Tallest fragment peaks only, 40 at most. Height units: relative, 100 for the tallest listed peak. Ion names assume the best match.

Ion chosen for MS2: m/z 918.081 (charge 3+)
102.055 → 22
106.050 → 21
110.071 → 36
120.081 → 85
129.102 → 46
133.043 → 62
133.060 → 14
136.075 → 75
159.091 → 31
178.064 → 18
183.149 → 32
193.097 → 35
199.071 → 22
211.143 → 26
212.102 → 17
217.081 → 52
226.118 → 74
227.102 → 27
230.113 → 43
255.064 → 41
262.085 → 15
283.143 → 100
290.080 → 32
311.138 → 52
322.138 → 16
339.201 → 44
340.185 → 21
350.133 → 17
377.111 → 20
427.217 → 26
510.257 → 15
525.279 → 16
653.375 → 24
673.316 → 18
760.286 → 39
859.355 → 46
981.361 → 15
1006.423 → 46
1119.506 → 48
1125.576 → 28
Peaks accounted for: 102.055 (imm(E)); 106.050 (y1); 110.071 (imm(H)); 120.081 (imm(F)); 133.043 (imm(C(cam))); 136.075 (imm(Y)); 159.091 (imm(W)); 183.149 (internal-PL-CO); 193.097 (a1); 211.143 (internal-PL); 217.081 (y2-H2O); 226.118 (internal-PQ); 262.085 (internal-C(+57.02)E-CO); 290.080 (internal-C(+57.02)E); 322.138 (a2); 339.201 (internal-PQL); 350.133 (b2); 377.111 (y3-H2O); 427.217 (internal-PLTD); 525.279 (internal-PQLW); 760.286 (b6); 859.355 (b7); 981.361 (y8); 1006.423 (b8); 1119.506 (b9)
Candidate peptides:
#1 (+57.02)-YETHGDVFIKPQLWPLTDC(+57.02)C(+57.02)ES 35%
#2 something else 65%
Observed mass: 2751.221 Da

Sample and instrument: Source organism: Rattus norvegicus. Sample details: method: nanoLC-MS/MS, data-dependent acquisition, label-free. The protease used was trypsin.